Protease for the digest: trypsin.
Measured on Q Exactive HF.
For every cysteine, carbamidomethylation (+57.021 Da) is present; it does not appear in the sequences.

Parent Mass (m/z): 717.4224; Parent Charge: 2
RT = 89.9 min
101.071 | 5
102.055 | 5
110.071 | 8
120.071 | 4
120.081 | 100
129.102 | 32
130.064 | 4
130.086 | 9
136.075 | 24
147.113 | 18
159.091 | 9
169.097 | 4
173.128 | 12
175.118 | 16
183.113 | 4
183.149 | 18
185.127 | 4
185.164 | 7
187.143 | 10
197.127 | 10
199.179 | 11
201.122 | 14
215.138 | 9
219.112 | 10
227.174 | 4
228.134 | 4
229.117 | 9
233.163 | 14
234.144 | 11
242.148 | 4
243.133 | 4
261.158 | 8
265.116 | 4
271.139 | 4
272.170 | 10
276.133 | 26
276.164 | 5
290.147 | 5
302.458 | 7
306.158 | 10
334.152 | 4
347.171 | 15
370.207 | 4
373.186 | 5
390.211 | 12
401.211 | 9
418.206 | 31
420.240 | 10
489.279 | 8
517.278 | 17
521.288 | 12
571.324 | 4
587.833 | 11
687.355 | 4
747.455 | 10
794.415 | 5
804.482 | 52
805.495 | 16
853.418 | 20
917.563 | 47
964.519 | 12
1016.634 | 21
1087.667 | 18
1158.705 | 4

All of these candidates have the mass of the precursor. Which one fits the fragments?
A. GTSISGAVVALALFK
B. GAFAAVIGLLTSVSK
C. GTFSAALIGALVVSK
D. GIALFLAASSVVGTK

Best fit: B
The b and y ion matches total 1 for A, 14 for B, 2 for C and 2 for D.

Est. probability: 0.99
Assigned peaks: 101.071 -> a_2 | 120.081 -> Imm-F | 129.102 -> y_1-H2O | 130.086 -> y_1-NH3 | 147.113 -> y_1 | 187.143 -> LT-CO internal | 197.127 -> LT-H2O internal | 199.179 -> LL-CO internal | 215.138 -> LT internal | 219.112 -> AF internal | 227.174 -> LL internal | 234.144 -> y_2 | 242.148 -> AAV internal | 276.133 -> b_3 | 290.147 -> AFA internal | 347.171 -> b_4 | 390.211 -> a_5 | 418.206 -> b_5 | 420.240 -> y_4 | 489.279 -> a_6 | 517.278 -> b_6 | 521.288 -> y_5 | 747.455 -> y_7 | 804.482 -> y_8 | 917.563 -> y_9 | 1016.634 -> y_10 | 1087.667 -> y_11 | 1158.705 -> y_12